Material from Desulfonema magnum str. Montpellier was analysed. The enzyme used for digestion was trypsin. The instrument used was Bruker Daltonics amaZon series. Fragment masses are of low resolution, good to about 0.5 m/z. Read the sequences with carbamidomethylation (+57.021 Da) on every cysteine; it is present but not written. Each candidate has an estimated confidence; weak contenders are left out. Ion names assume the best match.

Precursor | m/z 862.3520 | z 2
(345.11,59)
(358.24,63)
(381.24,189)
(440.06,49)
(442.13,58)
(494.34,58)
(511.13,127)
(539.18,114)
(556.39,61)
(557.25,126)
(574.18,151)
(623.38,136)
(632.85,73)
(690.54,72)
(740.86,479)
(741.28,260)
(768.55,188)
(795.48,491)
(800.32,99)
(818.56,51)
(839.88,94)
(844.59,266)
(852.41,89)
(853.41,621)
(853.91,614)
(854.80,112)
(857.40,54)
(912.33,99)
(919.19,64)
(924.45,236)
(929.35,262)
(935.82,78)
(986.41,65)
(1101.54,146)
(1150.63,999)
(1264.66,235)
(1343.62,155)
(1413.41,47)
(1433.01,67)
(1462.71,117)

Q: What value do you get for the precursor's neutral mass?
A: From (m/z − 1.00728) × 2 we get 1722.689 Da.

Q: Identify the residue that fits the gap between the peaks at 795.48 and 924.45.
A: A gap of 128.97 fits glutamate (E), residue mass 129.04.

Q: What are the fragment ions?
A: 381.24 y3 +SFK, 494.34 y4 +L, 623.38 y5 +E, 795.48 y7 +GD, 924.45 y8 +E, 1150.63 y10 +PE, 1264.66 y11 +N, 632.85 y11 2+, 690.54 y12 2+ +D, 740.86 y13 2+ +T, 345.11 b3 +GWT, 574.18 b5 +DN, 800.32 b7 +PE, 929.35 b8 +E, 986.41 b9 +G, 1101.54 b10 +D, 1343.62 b12 +EL, 1462.71 y13-H2O, 442.13 b4-H2O, 556.39 b5-H2O, 557.25 b5-NH3, 912.33 b8-NH3, 853.41 p-H2O 2+

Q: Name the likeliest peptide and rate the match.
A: GWTDNPEEGDELSFK [99%]

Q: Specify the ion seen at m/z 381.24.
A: What appears at m/z 381.24 is y3, namely the last 3 residues (SFK), charge 1+.